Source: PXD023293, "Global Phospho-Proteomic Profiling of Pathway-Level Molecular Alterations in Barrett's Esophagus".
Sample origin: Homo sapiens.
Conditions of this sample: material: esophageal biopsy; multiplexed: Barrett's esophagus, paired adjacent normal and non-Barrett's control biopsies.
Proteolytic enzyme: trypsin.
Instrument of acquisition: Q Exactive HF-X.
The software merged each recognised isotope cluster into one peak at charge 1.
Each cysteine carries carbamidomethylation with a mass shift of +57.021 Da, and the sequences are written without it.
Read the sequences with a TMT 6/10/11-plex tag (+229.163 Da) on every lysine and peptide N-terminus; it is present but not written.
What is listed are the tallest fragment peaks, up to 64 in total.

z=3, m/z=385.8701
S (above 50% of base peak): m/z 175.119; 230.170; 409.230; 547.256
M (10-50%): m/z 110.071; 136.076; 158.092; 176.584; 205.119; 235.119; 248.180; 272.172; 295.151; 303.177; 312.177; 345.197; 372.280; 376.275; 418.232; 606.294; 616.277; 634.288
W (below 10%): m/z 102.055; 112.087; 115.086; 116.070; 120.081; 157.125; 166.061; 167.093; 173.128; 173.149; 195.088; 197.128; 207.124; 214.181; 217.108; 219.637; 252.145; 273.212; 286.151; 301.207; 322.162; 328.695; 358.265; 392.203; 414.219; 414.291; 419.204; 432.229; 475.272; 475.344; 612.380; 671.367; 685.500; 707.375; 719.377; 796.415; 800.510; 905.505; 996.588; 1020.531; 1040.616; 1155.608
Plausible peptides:
* N(+0.98)SDSLPHR (confidence 99%)
Modifications: deamidation on N1; Intensity explained: 65%; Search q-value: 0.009; Organism: Homo sapiens
Assigned peaks: 409.23 = y3+, 175.12 = y1+, 547.26 = b3+, 230.17 = cleaved tag, 634.29 = b4+, 345.20 = b1+, 110.07 = imm. H, 312.18 = y2+, 606.29 = a4+, 235.12 = internal PH, 616.28 = b4-H2O+, 205.12 = y3++, 295.15 = y2-NH3+, 158.09 = y1-NH3+, 432.23 = b2+, 392.20 = y3-NH3+, 112.09 = imm. R-NH3, 414.22 = b2-H2O+, 207.12 = internal PH-CO